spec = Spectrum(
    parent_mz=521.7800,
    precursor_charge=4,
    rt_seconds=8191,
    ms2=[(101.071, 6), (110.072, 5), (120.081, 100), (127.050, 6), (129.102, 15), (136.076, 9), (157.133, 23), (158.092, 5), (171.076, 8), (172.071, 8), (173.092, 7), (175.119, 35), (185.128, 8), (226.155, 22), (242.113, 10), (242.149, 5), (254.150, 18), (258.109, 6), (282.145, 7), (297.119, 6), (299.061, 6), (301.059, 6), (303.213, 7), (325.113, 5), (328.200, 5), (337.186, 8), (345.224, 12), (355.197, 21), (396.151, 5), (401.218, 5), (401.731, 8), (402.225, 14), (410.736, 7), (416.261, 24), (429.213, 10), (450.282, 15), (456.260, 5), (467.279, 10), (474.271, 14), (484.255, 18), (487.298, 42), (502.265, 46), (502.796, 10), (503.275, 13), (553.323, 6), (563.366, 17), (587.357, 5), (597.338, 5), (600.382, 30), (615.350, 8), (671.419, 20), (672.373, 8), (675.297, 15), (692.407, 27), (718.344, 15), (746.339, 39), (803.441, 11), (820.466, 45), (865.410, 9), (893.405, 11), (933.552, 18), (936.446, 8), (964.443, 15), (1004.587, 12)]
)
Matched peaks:
- 101.071: Imm-Q
- 120.081: Imm-F
- 158.092: y1-NH3
- 175.119: y1
- 303.213: y2
- 401.731: y6-H2O 2+
- 402.225: y6-NH3 2+
- 410.736: y6 2+
- 450.282: y3
- 467.279: y7 2+
- 502.796: y8 2+
- 553.323: y9 2+
- 563.366: y4
- 692.407: y5
- 803.441: y6-NH3
- 820.466: y6
- 933.552: y7
- 1004.587: y8
Ranking:
1. (+42.01)-M(+15.99)AVTFIGNSTAIQELFKR | 90%
Mods: acetylation on the N-terminus and oxidation on M1 | Formula: C93H150N24O28S | Precursor error: +6.6 ppm | Source protein: Tubulin beta chain (TUBB, P07437) | Neutral mass: 2083.091 Da | Order not shown by the fragments: M1-S9

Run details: The specimen is from Homo sapiens. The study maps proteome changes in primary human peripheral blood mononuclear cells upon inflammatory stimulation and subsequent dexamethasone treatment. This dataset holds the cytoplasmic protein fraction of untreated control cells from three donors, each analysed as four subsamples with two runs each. Recorded for this sample: material: peripheral blood mononuclear cells; treatment: untreated control; extract: cytoplasmic proteins; method: LC-MS/MS, Q Exactive. Protease: trypsin. Peptides were fragmented with HCD.